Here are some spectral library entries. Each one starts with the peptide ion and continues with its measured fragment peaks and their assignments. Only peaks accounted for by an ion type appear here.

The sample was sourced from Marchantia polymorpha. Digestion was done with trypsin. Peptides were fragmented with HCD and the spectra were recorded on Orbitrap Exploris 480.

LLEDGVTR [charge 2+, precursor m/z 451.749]
(158.092,3%) "y1-NH3"
(173.128,2%) "VT-CO internal"
(175.119,12%) "y1"
(199.180,70%) "a2"
(201.123,1%) "VT internal"
(215.139,5%) "LE-CO internal"
(227.175,16%) "b2"
(243.134,4%) "LE internal"
(245.077,1%) "ED internal"
(259.140,9%) "y2-NH3"
(276.166,7%) "y2"
(302.098,3%) "EDG internal"
(358.160,1%) "LED internal"
(373.170,1%) "DGVT internal"
(375.235,2%) "y3"
(415.229,2%) "y4-NH3"
(432.256,50%) "y4"
(530.256,1%) "y5-NH3"
(547.282,32%) "y5"
(658.314,12%) "y6-H2O"
(676.325,100%) "y6"
(771.398,1%) "y7-H2O"
(789.409,36%) "y7"
Estimated probability: 99%

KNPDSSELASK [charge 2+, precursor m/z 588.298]
(129.102,100%) "y1-H2O"
(130.086,7%) "y1-NH3"
(147.113,15%) "y1"
(213.088,3%) "PD internal"
(216.134,3%) "y2-H2O"
(225.135,2%) "b2-H2O"
(226.119,17%) "b2-NH3"
(234.145,11%) "y2"
(243.145,11%) "b2"
(300.119,3%) "PDS internal"
(305.182,8%) "y3"
(418.266,6%) "y4"
(458.227,3%) "y9-H2O^2"
(467.229,9%) "y9^2"
(516.192,8%) "PDSSE internal"
(547.313,2%) "y5"
(579.292,2%) "p-H2O^2"
(579.784,3%) "p-NH3^2"
(580.284,4%) "p-NH3^2 isotope"
(629.279,9%) "PDSSEL internal"
(634.339,4%) "y6"
(721.372,13%) "y7"
(758.334,3%) "b7"
(818.381,2%) "y8-H2O"
(836.398,10%) "y8"
(871.419,3%) "b8"
(915.448,2%) "y9-H2O"
(933.451,67%) "y9"
(942.454,2%) "b9"
(1030.478,3%) "y10-NH3"
(1047.496,14%) "y10"
Estimated probability: 99%